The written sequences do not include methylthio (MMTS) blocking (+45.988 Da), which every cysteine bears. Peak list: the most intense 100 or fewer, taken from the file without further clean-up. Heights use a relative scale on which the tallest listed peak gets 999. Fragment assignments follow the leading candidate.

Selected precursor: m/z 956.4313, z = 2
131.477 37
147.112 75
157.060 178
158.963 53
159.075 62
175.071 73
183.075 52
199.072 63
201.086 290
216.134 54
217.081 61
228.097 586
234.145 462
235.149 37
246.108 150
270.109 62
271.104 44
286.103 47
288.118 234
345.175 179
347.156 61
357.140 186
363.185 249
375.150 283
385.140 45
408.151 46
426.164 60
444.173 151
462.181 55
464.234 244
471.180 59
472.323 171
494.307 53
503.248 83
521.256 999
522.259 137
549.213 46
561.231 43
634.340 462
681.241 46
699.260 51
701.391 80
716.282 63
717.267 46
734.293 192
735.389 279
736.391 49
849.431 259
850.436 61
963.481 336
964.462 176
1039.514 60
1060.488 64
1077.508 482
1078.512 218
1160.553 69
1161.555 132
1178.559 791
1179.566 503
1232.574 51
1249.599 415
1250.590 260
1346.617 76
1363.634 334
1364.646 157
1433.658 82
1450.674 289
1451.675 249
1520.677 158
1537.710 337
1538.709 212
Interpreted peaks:
y(1): 147.112
b(2)-18: 157.060
internal SA: 159.075
b(2): 175.071
internal AE-18: 183.075
internal ES-18: 199.072
internal AE: 201.086
y(2)-18: 216.134
internal ES: 217.081
b(3)-18: 228.097
y(2): 234.145
y(2) isotope: 235.149
b(3): 246.108
internal SAE-18: 270.109
internal SAE: 288.118
y(3)-18: 345.175
a(4): 347.156
b(4)-18: 357.140
y(3): 363.185
b(4): 375.150
b(5)-18: 444.173
b(5): 462.181
y(4): 464.234
y(5)-18: 503.248
y(5): 521.256
y(5) isotope: 522.259
b(6): 549.213
y(6): 634.340
b(8)-18: 716.282
b(8)-17: 717.267
b(8): 734.293
y(7): 735.389
y(7) isotope: 736.391
y(8): 849.431
y(8) isotope: 850.436
y(9): 963.481
y(10)-17: 1060.488
y(10): 1077.508
y(10) isotope: 1078.512
y(11)-18: 1160.553
y(11): 1178.559
y(11) isotope: 1179.566
y(12)-17: 1232.574
y(12): 1249.599
y(13)-17: 1346.617
y(13): 1363.634
y(13) isotope: 1364.646
y(14)-17: 1433.658
y(14): 1450.674
y(14) isotope: 1451.675
y(15)-17: 1520.677
y(15): 1537.710
y(15) isotope: 1538.709
Candidate: SSAESSNATNNNTLGTESK - confident, 99%
Calculated monoisotopic mass: 1910.8454 Da; Mass error: +1.4 ppm; Bonds covered: 17 of 18; Protein: Increased sodium tolerance protein 2 (IST2, P38250); Position in protein: 763-781

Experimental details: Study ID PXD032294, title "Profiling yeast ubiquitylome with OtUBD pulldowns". The specimen is from Saccharomyces cerevisiae. The sample: material: whole cell lysate, affinity pulldown eluate; medium: YPD; time: mid-exponential phase. Digestion protease: trypsin. Instrument used: Q Exactive.